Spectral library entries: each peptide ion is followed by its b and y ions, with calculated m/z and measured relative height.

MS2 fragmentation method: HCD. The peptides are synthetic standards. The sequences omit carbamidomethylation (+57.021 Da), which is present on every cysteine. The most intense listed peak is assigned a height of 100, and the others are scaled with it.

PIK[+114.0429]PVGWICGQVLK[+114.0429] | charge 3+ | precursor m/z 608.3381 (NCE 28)
• 211.14 — 5 "b2"
• 261.16 — 100 "y1"
• 374.24 — 60 "y2"
• 409.71 — 9 "y6^2"
• 446.76 — 36 "b7^2"
• 453.28 — 21 "b3"
• 466.26 — 7 "y7^2"
• 473.31 — 16 "y3"
• 503.30 — 13 "b8^2"
• 583.31 — 8 "b9^2"
• 601.37 — 4 "y4"
• 611.82 — 3 "b10^2"
• 649.40 — 15 "b5"
• 658.39 — 24 "y5"
• 675.85 — 15 "b11^2"
• 685.87 — 2 "y11^2"
• 706.42 — 22 "b6"
• 725.39 — 16 "b12^2"
• 781.93 — 3 "b13^2"
• 806.94 — 3 "y12^2"
• 818.42 — 66 "y6"
• 892.50 — 70 "b7"
• 931.50 — 22 "y7"
• 1005.59 — 25 "b8"
• 1117.58 — 2 "y8"
• 1165.62 — 2 "b9"
• 1174.60 — 2 "y9"
• 1222.64 — 2 "b10"

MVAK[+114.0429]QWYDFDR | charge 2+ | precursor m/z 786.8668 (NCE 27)
• 175.12 — 20 "y1"
• 231.12 — 26 "b2"
• 290.15 — 10 "y2"
• 302.15 — 9 "b3"
• 437.21 — 23 "y3"
• 544.29 — 16 "b4"
• 552.24 — 30 "y4"
• 636.29 — 41 "y8^2"
• 671.81 — 100 "y9^2"
• 715.30 — 45 "y5"
• 721.35 — 18 "y10^2"
• 901.38 — 95 "y6"
• 1029.44 — 93 "y7"
• 1136.52 — 9 "b8"
• 1271.58 — 24 "y8"
• 1342.62 — 61 "y9"

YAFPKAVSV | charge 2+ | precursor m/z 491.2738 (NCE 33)
• 118.09 — 28 "y1"
• 205.12 — 50 "y2"
• 235.11 — 98 "b2"
• 300.69 — 10 "y6^2"
• 374.22 — 8 "y7^2"
• 375.22 — 4 "y4"
• 382.18 — 6 "b3"
• 479.23 — 1 "b4"
• 503.32 — 16 "y5"
• 600.37 — 100 "y6"
• 607.32 — 2 "b5"
• 678.36 — 12 "b6"
• 747.44 — 39 "y7"
• 777.43 — 10 "b7"
• 818.48 — 9 "y8"
• 864.46 — 4 "b8"

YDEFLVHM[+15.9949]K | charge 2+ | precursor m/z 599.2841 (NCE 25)
• 147.11 — 7 "y1"
• 279.10 — 100 "b2"
• 294.15 — 42 "y2"
• 322.18 — 1 "y5^2"
• 395.72 — 5 "y6^2"
• 408.14 — 64 "b3"
• 431.21 — 72 "y3"
• 460.24 — 63 "y7^2"
• 517.75 — 45 "y8^2"
• 530.28 — 61 "y4"
• 555.21 — 23 "b4"
• 643.36 — 54 "y5"
• 668.29 — 14 "b5"
• 767.36 — 7 "b6"
• 790.43 — 42 "y6"
• 904.42 — 12 "b7"
• 919.47 — 36 "y7"
• 1034.50 — 21 "y8"
• 1051.46 — 4 "b8"

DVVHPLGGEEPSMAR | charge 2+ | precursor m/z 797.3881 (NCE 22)
• 175.12 — 2 "y1"
• 215.10 — 3 "b2"
• 314.17 — 3 "b3"
• 451.23 — 71 "b4"
• 561.28 — 10 "y5"
• 572.28 — 6 "y11^2"
• 640.81 — 50 "y12^2"
• 661.37 — 7 "b6"
• 690.34 — 19 "y13^2"
• 718.39 — 3 "b7"
• 739.87 — 12 "y14^2"
• 876.39 — 4 "y8"
• 904.45 — 3 "b9"
• 933.41 — 8 "y9"
• 1033.49 — 8 "b10"
• 1046.49 — 6 "y10"
• 1143.55 — 100 "y11"
• 1280.61 — 5 "y12"

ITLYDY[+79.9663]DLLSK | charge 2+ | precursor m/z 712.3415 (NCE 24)
• 147.11 — 6 "y1"
• 215.14 — 42 "b2"
• 234.14 — 16 "y2"
• 328.22 — 7 "b3"
• 347.23 — 7 "y3"
• 460.31 — 6 "y4"
• 491.29 — 4 "b4"
• 548.73 — 21 "y8^2"
• 575.34 — 2 "y5"
• 605.28 — 76 "y9^2"
• 606.31 — 3 "b5"
• 655.80 — 29 "y10^2"
• 818.37 — 13 "y6"
• 933.40 — 51 "y7"
• 964.37 — 2 "b7"
• 1077.45 — 2 "b8"
• 1096.46 — 100 "y8"
• 1190.54 — 2 "b9"
• 1209.54 — 60 "y9"
• 1310.59 — 15 "y10"

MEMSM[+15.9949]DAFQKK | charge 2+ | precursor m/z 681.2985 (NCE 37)
• 147.11 — 41 "y1"
• 261.09 — 100 "b2"
• 275.21 — 32 "y2"
• 392.13 — 6 "b3"
• 403.27 — 20 "y3"
• 442.22 — 2 "y7^2"
• 485.74 — 9 "y8^2"
• 550.33 — 21 "y4"
• 551.26 — 8 "y9^2"
• 615.78 — 5 "y10^2"
• 621.37 — 33 "y5"
• 736.40 — 26 "y6"
• 812.26 — 1 "b7"
• 883.43 — 8 "y7"
• 970.47 — 18 "y8"
• 1101.51 — 14 "y9"
• 1230.55 — 2 "y10"

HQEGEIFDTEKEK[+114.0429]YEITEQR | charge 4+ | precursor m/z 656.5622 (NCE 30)
• 175.12 — 7 "y1"
• 266.12 — 15 "b2"
• 267.14 — 4 "y4^2"
• 291.12 — 4 "b5^2"
• 303.18 — 20 "y2"
• 323.68 — 3 "y5^2"
• 347.66 — 2 "b6^2"
• 395.17 — 8 "b3"
• 421.20 — 1 "b7^2"
• 432.22 — 17 "y3"
• 452.19 — 7 "b4"
• 529.23 — 2 "b9^2"
• 533.27 — 73 "y4"
• 581.23 — 98 "b5"
• 643.98 — 4 "y14^3"
• 646.35 — 50 "y5"
• 655.32 — 2 "y9^2"
• 659.97 — 2 "b15^3"
• 694.32 — 100 "b6"
• 719.37 — 17 "y10^2"
• 722.32 — 4 "b12^2"
• 731.34 — 5 "b17^3"
• 775.39 — 34 "y6"
• 783.89 — 16 "y11^2"
• 834.42 — 36 "y12^2"
• 841.38 — 11 "b7"
• 843.39 — 8 "b13^2"
• 891.93 — 68 "y13^2"
• 924.92 — 4 "b14^2"
• 938.46 — 17 "y7"
• 965.46 — 46 "y14^2"
• 989.44 — 8 "b15^2"
• 1057.46 — 2 "b9"
• 1180.60 — 4 "y8"
• 1186.50 — 3 "b10"
• 1309.64 — 4 "y9"

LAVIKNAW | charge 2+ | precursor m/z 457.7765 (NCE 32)
• 185.13 — 100 "b2"
• 205.10 — 38 "y1"
• 284.20 — 17 "b3"
• 390.18 — 14 "y3"
• 518.27 — 84 "y4"
• 631.36 — 63 "y5"
• 710.46 — 8 "b7"
• 730.42 — 43 "y6"
• 801.46 — 23 "y7"

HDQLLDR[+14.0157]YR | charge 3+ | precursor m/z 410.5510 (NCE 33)
• 175.12 — 14 "y1"
• 253.09 — 22 "b2"
• 254.65 — 38 "y3^2"
• 312.17 — 3 "y4^2"
• 338.18 — 5 "y2"
• 368.71 — 4 "y5^2"
• 381.15 — 9 "b3"
• 425.25 — 8 "y6^2"
• 446.74 — 2 "b7^2"
• 489.28 — 41 "y7^2"
• 494.24 — 7 "b4"
• 508.30 — 7 "y3"
• 546.79 — 100 "y8^2"
• 722.35 — 2 "b6"
• 736.41 — 1 "y5"

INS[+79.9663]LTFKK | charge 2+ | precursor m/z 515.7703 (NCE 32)
• 147.11 — 74 "y1"
• 228.13 — 74 "b2"
• 275.21 — 60 "y2"
• 395.13 — 19 "b3"
• 422.28 — 57 "y3"
• 459.23 — 26 "y7^2"
• 523.32 — 100 "y4"
• 636.41 — 53 "y5"
• 803.41 — 59 "y6"
• 917.45 — 55 "y7"

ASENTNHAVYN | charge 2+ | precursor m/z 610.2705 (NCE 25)
• 133.06 — 41 "y1"
• 159.08 — 6 "b2"
• 288.12 — 2 "b3"
• 296.12 — 73 "y2"
• 402.16 — 2 "b4"
• 413.18 — 3 "b8^2"
• 462.71 — 7 "b9^2"
• 531.24 — 3 "y9^2"
• 544.24 — 7 "b10^2"
• 574.75 — 2 "y10^2"
• 717.33 — 4 "y6"
• 754.31 — 3 "b7"
• 818.38 — 4 "y7"
• 825.35 — 14 "b8"
• 924.42 — 100 "b9"
• 932.42 — 10 "y8"
• 1061.46 — 5 "y9"
• 1087.48 — 41 "b10"

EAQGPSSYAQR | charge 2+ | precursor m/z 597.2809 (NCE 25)
• 175.12 — 12 "y1"
• 201.09 — 7 "b2"
• 303.18 — 14 "y2"
• 329.15 — 20 "b3"
• 374.21 — 25 "y3"
• 386.17 — 12 "b4"
• 404.70 — 29 "y7^2"
• 433.21 — 19 "y8^2"
• 497.24 — 60 "y9^2"
• 532.76 — 8 "y10^2"
• 537.28 — 27 "y4"
• 570.25 — 3 "b6"
• 624.31 — 24 "y5"
• 711.34 — 10 "y6"
• 808.39 — 68 "y7"
• 865.42 — 100 "y8"
• 993.47 — 7 "y9"